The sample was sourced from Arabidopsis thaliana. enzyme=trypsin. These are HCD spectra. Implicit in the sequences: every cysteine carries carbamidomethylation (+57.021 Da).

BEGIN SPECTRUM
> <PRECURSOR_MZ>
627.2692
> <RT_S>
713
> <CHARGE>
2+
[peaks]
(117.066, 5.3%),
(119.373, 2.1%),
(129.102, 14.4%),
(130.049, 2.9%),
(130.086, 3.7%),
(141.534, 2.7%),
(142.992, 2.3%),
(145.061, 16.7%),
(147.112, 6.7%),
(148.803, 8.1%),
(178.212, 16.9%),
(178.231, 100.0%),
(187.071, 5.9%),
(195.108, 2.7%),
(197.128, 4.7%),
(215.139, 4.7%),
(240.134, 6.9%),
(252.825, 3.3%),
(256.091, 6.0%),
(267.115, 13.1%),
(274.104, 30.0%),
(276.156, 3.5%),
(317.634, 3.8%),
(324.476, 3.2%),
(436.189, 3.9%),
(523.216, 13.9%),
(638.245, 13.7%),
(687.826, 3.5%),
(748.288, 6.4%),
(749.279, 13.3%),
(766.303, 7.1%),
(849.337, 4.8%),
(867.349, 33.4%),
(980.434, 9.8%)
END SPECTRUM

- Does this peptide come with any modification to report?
  No, there is none to report.

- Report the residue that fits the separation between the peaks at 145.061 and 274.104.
  The interval measures 129.043 and matches glutamate (E), residue mass 129.043.

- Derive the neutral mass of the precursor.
  Neutral mass: 1252.524 Da; formula: (m/z − 1.00728) × 2.

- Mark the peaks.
  147.112 is y1; 276.156 is y2; 436.189 is y3; 523.216 is y4; 638.245 is y5; 766.303 is y6; 867.349 is y7; 980.434 is y8; 145.061 is b2; 274.104 is b3; 129.102 is y1-H2O; 130.086 is y1-NH3; 748.288 is y6-H2O; 749.279 is y6-NH3; 849.337 is y7-H2O; 256.091 is b3-H2O; 117.066 is a2; 187.071 is int. GE; 197.128 is int. LT-H2O; 215.139 is int. LT

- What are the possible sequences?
  SGELTQDSCEK, confident, 99%

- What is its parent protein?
  Uncharacterized protein AT4g26190 (F20B18.300, Q9SZJ0), residues 184 to 194 (other genes whose proteins hold it: 5).

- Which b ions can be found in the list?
  b2 and b3.